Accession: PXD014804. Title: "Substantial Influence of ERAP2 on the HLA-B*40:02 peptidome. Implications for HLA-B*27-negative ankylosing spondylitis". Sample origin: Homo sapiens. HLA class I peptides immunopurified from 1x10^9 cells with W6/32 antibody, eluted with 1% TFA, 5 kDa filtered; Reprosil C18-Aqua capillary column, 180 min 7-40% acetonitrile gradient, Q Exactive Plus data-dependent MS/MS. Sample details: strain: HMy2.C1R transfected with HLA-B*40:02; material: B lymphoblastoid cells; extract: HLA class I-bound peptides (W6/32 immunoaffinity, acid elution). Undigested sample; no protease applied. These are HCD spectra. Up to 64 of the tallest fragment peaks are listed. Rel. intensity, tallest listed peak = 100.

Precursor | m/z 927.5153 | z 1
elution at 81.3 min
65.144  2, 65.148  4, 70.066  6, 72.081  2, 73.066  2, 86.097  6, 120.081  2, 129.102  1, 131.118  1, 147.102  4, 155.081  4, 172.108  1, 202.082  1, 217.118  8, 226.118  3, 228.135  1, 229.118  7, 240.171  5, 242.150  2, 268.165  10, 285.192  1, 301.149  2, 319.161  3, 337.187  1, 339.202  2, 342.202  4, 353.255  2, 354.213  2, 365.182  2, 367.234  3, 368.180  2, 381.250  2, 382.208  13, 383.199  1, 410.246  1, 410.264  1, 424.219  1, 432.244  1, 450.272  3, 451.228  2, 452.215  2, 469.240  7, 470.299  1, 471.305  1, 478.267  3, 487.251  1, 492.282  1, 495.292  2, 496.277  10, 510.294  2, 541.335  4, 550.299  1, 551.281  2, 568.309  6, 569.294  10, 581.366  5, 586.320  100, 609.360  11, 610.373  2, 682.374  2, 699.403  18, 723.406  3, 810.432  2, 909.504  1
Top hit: VELPGINSV (confidence 0.99)
PTMs: none
Molecular formula: C41H70N10O14
Monoisotopic mass: 926.5073 Da
Bond coverage: 6 of 8
Precursor neutral mass: 926.508 Da
Order taken from the database: V1-E2, P4-G5
Explained peaks:
mz,ion
319.161,y3 +NSV
432.244,y4 +I
586.320,y6 +PG
699.403,y7 +L
229.118,b2 +VE
342.202,b3 +L
496.277,b5 +PG
609.360,b6 +I
723.406,b7 +N
810.432,b8 +S
301.149,y3-H2O
568.309,y6-H2O
569.294,y6-NH3
682.374,y7-NH3
478.267,b5-H2O
581.366,a6
909.504,precursor-H2O
155.081,internal PG
202.082,internal NS
228.135,internal IN
268.165,internal LPG
381.250,internal LPGI
382.208,internal PGIN
469.240,internal PGINS
70.066,P immonium
72.081,V immonium
86.097,L/I immonium